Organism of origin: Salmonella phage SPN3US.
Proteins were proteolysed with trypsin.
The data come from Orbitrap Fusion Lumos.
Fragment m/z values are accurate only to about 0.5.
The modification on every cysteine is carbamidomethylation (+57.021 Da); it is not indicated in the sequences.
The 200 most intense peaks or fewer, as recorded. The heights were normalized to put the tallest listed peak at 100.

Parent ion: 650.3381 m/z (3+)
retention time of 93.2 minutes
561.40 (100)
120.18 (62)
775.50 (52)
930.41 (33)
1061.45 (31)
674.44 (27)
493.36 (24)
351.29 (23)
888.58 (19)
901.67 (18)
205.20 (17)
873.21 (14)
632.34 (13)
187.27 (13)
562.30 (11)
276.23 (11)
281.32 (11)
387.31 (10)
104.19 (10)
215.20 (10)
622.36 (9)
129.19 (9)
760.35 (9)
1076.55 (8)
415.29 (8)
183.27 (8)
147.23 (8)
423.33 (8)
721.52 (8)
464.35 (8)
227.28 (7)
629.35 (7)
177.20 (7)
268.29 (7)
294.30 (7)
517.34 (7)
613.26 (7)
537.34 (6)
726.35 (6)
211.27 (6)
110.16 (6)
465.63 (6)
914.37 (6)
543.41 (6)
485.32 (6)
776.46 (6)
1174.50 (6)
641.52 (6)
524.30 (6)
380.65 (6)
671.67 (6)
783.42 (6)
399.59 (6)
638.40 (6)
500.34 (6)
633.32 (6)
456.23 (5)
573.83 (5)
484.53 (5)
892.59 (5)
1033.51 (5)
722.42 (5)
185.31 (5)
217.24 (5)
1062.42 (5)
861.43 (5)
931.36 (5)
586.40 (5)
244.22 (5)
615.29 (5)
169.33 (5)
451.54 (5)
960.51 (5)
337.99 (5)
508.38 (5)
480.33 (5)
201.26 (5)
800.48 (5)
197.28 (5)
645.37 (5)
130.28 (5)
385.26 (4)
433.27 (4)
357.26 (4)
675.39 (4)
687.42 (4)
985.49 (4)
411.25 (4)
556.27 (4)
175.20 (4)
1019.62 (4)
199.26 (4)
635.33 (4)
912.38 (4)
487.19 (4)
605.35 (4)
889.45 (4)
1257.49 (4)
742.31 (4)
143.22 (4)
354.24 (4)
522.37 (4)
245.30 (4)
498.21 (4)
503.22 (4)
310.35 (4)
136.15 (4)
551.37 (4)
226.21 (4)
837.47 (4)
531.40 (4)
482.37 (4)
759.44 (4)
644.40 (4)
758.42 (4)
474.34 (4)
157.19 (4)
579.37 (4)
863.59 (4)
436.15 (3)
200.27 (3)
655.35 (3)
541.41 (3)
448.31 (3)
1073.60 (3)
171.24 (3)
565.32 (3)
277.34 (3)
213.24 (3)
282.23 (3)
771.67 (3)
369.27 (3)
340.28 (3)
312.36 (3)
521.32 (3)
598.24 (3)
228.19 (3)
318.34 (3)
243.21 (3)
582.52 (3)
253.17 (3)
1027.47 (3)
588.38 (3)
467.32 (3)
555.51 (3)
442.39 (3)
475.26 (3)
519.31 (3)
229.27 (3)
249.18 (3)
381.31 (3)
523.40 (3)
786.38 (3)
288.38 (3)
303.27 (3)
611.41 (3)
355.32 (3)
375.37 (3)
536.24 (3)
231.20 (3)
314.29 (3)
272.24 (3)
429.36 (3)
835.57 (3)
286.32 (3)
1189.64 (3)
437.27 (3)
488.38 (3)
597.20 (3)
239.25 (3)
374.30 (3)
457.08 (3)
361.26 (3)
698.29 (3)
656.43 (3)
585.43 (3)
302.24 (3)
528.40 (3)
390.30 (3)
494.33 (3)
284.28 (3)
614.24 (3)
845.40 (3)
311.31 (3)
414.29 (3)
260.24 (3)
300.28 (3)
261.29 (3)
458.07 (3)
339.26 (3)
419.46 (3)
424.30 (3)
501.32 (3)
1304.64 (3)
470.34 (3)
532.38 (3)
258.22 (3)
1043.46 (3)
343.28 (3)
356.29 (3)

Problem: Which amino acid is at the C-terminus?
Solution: The residue is lysine (K).

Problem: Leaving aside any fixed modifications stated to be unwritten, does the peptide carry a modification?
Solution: No, there is none to report.

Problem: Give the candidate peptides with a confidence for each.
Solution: FGAMTHDLGMLTLPIGFK
Certainty: high, 99%
Competing matches: none

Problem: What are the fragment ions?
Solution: {"147.23": "y1", "294.30": "y2", "351.29": "y3", "464.35": "y4", "561.40": "y5", "281.32": "y5++", "674.44": "y6", "775.50": "y7", "888.58": "y8", "1019.62": "y9", "1076.55": "y10", "873.21": "y16++", "901.67": "y17++", "205.20": "b2", "645.37": "b6", "760.35": "b7", "930.41": "b9", "1061.45": "b10", "129.19": "y1-H2O", "276.23": "b3 or y2-H2O", "104.19": "immonium M", "110.16": "immonium H", "120.18": "immonium F", "562.30": "y5 M+1", "675.39": "y6 M+1", "776.46": "y7 M+1", "889.45": "y8 M+1", "931.36": "b9 M+1", "1062.42": "b10 M+1"}

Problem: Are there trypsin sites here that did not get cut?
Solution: No missed cleavages.

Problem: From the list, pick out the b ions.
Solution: b2, b6, b7, b9 and b10.

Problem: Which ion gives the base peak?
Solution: The peak at m/z 561.40 is the ion y5, which here means the last 5 residues (PIGFK), charge 1+.

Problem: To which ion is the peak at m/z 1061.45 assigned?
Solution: The m/z 1061.45 peak is b10, meaning the first 10 residues (FGAMTHDLGM), charge 1+.